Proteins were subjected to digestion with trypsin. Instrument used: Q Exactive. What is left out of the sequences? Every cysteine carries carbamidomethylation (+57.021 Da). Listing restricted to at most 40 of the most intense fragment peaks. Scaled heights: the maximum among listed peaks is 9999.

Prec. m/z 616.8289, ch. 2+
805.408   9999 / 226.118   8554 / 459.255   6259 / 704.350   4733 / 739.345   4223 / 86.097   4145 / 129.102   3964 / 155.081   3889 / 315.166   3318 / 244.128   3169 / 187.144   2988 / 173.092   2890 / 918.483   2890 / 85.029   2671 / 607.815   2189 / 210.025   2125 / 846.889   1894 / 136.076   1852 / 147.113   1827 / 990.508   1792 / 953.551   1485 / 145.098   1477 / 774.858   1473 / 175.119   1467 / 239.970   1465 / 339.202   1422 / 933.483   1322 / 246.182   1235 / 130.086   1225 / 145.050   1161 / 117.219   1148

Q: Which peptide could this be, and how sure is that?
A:
1) ATAALTSASPSQK (prob. 0.99)

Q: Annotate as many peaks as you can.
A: y(1) (147.113) | y(4) (459.255) | y(7) (704.350) | y(8) (805.408) | y(9) (918.483) | b(2) (173.092) | b(3) (244.128) | b(4) (315.166) | y(1)-H2O (129.102) | y(1)-NH3 (130.086) | b(2)-H2O (155.081) | b(3)-H2O (226.118) | a(2) (145.098) | prec-H2O++ (607.815) | immonium L/I (86.097)